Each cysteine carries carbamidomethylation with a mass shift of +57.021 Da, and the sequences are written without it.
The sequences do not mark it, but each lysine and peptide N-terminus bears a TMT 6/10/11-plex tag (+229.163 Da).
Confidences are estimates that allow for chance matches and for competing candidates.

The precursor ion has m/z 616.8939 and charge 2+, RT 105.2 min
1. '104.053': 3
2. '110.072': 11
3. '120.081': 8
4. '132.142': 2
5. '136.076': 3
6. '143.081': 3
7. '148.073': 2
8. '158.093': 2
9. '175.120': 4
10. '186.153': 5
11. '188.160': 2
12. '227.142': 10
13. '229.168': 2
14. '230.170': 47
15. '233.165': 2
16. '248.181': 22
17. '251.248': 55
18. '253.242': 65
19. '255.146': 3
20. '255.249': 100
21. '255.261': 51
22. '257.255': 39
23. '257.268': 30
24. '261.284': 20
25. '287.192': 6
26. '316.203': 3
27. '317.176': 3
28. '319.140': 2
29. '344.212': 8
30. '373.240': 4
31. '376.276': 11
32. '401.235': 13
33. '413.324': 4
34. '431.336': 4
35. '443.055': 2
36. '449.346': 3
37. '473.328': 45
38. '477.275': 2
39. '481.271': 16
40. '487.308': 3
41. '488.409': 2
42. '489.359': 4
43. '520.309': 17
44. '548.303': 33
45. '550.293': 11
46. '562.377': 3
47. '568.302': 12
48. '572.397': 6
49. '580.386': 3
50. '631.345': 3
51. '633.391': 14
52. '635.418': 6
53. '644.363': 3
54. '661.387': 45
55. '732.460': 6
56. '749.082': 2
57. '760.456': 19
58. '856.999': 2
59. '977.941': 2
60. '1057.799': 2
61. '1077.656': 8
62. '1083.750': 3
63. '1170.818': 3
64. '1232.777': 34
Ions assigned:
- 120.08: immonium F
- 230.17: intact tag
- 287.19: b1
- 373.24: a2
- 376.28: y1
- 401.24: b2
- 473.33: y2
- 520.31: a3
- 548.30: b3
- 572.40: y3
- 633.39: a4
- 644.36: b4-NH3
- 661.39: b4
- 732.46: a5
- 760.46: b5
- 1232.78: precursor
Sequence: GNFLVPK - 0.98
Mods: only the fixed ones; Formula: C53[13C]8H99N11[15N]2O13; Matched intensity: 36%; Bonds covered: 6 of 6

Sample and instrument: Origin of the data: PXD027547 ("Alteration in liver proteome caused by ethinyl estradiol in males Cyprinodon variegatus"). The sample was obtained from Cyprinodon variegatus. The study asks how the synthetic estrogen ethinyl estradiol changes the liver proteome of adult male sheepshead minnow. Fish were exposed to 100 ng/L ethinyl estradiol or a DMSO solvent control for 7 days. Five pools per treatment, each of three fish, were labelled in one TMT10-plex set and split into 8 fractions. Peptides were produced with trypsin as the protease. What were the spectra measured on? LTQ Orbitrap Elite.